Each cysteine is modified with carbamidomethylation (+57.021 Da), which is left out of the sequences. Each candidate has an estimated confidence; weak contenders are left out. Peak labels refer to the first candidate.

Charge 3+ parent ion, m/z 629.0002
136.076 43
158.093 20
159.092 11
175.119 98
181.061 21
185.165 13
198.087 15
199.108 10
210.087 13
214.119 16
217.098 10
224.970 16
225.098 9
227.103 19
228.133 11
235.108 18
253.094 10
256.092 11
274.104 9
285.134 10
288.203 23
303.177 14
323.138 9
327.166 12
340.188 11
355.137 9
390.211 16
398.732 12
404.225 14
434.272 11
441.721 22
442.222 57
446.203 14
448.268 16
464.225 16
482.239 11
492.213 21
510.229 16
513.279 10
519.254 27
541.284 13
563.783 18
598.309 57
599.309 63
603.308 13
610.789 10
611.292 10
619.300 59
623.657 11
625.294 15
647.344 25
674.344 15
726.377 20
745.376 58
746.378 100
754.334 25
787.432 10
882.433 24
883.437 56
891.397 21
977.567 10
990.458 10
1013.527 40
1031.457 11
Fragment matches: 175.12 -> y1, 625.29 -> y5, 754.33 -> y6, 891.40 -> y7, 446.20 -> y7++, 990.46 -> y8, 398.73 -> b6++, 448.27 -> b7++, 158.09 -> y1-NH3, 977.57 -> b8-NH3, 136.08 -> Y immonium, 159.09 -> W immonium
Shortlist:
#1 RRPLSWVVHEETYGR (probable, 90%)
PTMs: none | Theoretical neutral mass: 1883.9755 Da | Error: +1.8 ppm | Share of listed intensity explained: 21% | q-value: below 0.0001 | Protein match: Nicotinate-nucleotide--dimethylbenzimidazole phosphoribosyltransferase (cobT, A0ABY6I4E2) | Residues: 918-932 | Taxon: Streptomyces peucetius | Order taken from the database: R1-W6, E11-G14

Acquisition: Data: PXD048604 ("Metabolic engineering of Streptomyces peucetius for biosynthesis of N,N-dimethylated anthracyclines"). The sample was taken from Streptomyces peucetius subsp. caesius. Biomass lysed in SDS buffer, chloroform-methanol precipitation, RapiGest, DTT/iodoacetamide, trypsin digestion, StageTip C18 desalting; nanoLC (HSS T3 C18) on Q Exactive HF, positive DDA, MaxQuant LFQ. Proteolysis was carried out with trypsin. These are HCD spectra acquired on Q Exactive HF.